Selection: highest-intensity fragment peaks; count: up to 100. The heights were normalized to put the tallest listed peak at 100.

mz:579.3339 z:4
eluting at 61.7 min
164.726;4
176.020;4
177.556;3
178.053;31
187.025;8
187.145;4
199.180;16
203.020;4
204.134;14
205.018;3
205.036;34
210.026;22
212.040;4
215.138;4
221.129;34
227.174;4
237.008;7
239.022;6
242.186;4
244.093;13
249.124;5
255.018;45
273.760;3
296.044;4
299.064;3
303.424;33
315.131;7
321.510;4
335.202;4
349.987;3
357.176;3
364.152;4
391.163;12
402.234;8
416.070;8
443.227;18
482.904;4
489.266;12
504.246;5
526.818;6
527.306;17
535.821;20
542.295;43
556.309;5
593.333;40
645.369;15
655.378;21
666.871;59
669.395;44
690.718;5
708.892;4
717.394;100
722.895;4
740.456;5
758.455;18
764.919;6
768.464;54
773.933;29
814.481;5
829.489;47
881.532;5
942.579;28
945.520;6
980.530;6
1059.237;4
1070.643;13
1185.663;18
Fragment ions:
  717.39 y13++
  666.87 y12++
  768.46 b8
  829.49 y8
  669.40 b7
  593.33 y11++
  221.13 int(TF-CO)
  773.93 y14++
  942.58 y9
  535.82 y10++
  1185.66 y11
  758.46 y7
  527.31 y10-NH3++
  199.18 a2
  645.37 y6
  204.13 y2
  1070.64 y10
  244.09 int(DQ)
  489.27 y5
  391.16 int(FDQ)
  402.23 y4
  315.13 int(AGGE)
  980.53 y19++
  764.92 y14-H2O++
  526.82 y10-H2O++
  504.25 int(FDQL)
  249.12 int(TF)
  227.17 b2
  187.15 int(LT-CO)
  335.20 b7++
  364.15 int(TFD)
  215.14 int(LT)
  242.19 int(LK)
  357.18 int(DQL)
Peptide matches:
* ILKAGGEVLTFDQLALRSPTGK - very strong
PTMs: none
Formula: C104H176N28O31
Bond coverage: 15 of 21
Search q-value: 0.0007
Protein match: Large ribosomal subunit protein eL18 (Dvir\GJ13360, B4LI71)
Residues: 113-134
Order not fixed by the main ion series: A4-E7, P19-T20, G21-K22

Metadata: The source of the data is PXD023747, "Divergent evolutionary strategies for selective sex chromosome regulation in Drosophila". The sample under study is from Drosophila virilis. Sample conditions: treatment: FLAG pull-down of MSL2vir-FLAG; extract: anti-FLAG affinity purification, on-bead tryptic digest. Enzymatic digestion was performed using trypsin. Setup: Q Exactive HF, HCD.